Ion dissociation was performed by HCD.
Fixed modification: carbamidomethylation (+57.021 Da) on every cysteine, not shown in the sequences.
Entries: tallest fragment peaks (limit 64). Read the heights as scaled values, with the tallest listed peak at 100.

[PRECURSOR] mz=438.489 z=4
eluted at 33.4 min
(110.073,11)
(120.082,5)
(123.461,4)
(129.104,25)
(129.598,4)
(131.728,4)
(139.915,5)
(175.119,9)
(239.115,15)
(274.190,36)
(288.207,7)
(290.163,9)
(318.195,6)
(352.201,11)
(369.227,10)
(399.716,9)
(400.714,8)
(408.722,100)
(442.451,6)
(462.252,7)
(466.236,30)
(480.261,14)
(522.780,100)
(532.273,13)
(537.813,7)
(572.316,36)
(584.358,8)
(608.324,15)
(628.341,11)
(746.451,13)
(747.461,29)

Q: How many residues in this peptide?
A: Its length is 14 residues.

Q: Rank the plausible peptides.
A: HTLQQVLDQREEVR
Posterior probability: 99%

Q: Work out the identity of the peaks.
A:
- 110.073: Imm-H
- 175.119: y1
- 239.115: b2
- 274.190: y2
- 352.201: b3
- 399.716: y6-H2O++
- 408.722: y6++
- 462.252: b4-H2O
- 466.236: y7++
- 480.261: b4
- 522.780: y8++
- 532.273: y4
- 572.316: y9++
- 608.324: b5

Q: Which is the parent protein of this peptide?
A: DNA fragmentation factor subunit alpha (DFFA, O00273), residues 173 to 186.

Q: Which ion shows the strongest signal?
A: Peak at m/z 408.722, assigned y6++: the last 6 residues (QREEVR), charge 2+.